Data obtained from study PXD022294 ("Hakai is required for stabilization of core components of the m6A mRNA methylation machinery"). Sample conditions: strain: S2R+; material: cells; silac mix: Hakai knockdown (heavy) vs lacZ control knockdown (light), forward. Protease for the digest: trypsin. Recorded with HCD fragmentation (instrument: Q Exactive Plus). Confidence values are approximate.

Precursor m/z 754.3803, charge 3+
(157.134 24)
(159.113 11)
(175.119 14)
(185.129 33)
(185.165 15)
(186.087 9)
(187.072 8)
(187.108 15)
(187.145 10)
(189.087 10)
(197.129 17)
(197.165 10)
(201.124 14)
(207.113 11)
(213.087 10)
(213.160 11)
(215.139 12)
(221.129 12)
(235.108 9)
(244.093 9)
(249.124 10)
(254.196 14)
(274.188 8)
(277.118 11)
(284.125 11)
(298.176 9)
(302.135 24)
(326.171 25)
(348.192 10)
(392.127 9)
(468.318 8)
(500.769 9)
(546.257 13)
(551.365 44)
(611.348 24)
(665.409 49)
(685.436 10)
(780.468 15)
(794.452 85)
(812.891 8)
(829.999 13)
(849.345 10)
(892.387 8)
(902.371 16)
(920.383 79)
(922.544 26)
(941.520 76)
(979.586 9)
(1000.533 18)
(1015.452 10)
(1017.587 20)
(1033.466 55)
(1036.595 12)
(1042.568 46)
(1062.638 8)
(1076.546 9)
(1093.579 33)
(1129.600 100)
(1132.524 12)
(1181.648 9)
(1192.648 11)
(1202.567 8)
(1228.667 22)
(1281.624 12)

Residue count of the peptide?
Residue count: 20.

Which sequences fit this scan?
LAYC[+125.0477]TGGEIVSTFENPSLVK[+8.0142]
Conf.: 0.99

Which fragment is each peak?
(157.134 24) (a2)
(159.113 11) (int VS-CO)
(175.119 14) (?)
(185.129 33) (b2)
(185.165 15) (int IV-CO)
(186.087 9) (?)
(187.072 8) (int GE)
(187.108 15) (int VS)
(187.145 10) (?)
(189.087 10) (int ST)
(197.129 17) (?)
(197.165 10) (?)
(201.124 14) (int SL)
(207.113 11) (int AY-CO)
(213.087 10) (?)
(213.160 11) (int IV)
(215.139 12) (?)
(221.129 12) (int TF-CO)
(235.108 9) (int AY)
(244.093 9) (int EN)
(249.124 10) (int TF)
(254.196 14) (y2)
(274.188 8) (?)
(277.118 11) (int FE)
(284.125 11) (?)
(298.176 9) (int PSL)
(302.135 24) (?)
(326.171 25) (?)
(348.192 10) (b3)
(392.127 9) (int YC[+125.0477])
(468.318 8) (?)
(500.769 9) (?)
(546.257 13) (?)
(551.365 44) (y5)
(611.348 24) (?)
(665.409 49) (y6)
(685.436 10) (?)
(780.468 15) (?)
(794.452 85) (y7)
(812.891 8) (?)
(829.999 13) (?)
(849.345 10) (?)
(892.387 8) (a8)
(902.371 16) (b8-H2O)
(920.383 79) (b8)
(922.544 26) (?)
(941.520 76) (y8)
(979.586 9) (?)
(1000.533 18) (?)
(1015.452 10) (b9-H2O)
(1017.587 20) (?)
(1033.466 55) (b9)
(1036.595 12) (?)
(1042.568 46) (y9)
(1062.638 8) (?)
(1076.546 9) (?)
(1093.579 33) (?)
(1129.600 100) (y10)
(1132.524 12) (?)
(1181.648 9) (?)
(1192.648 11) (?)
(1202.567 8) (?)
(1228.667 22) (y11)
(1281.624 12) (?)

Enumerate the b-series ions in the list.
b2, b3, b8 and b9.